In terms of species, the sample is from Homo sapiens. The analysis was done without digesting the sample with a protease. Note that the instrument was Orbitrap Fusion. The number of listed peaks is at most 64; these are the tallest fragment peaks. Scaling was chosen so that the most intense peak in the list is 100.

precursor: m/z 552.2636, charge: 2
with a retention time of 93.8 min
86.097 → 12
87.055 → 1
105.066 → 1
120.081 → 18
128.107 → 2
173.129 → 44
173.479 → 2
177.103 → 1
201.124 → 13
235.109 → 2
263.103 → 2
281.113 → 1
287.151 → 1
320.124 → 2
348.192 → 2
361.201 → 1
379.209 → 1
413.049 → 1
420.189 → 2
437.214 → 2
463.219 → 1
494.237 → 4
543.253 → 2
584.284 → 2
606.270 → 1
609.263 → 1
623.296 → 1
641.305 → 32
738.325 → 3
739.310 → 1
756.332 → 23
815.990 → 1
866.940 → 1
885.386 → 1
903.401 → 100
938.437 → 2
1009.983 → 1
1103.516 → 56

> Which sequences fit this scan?
SIFDGFRDF [0.99]

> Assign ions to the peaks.
903.401: y_7; 1103.516: precursor; 173.129: a_2; 641.305: y_5; 756.332: y_6; 120.081: imm. F; 201.124: b_2; 86.097: imm. L/I; 738.325: y_6-H2O; 263.103: y_2-H2O; 543.253: precursor-H2O^2; 584.284: y_4; 420.189: y_3-NH3; 320.124: int FDG; 437.214: y_3; 938.437: b_8; 348.192: b_3; 885.386: y_7-H2O; 463.219: b_4; 281.113: y_2; 739.310: y_6-NH3; 623.296: y_5-H2O; 361.201: int GFR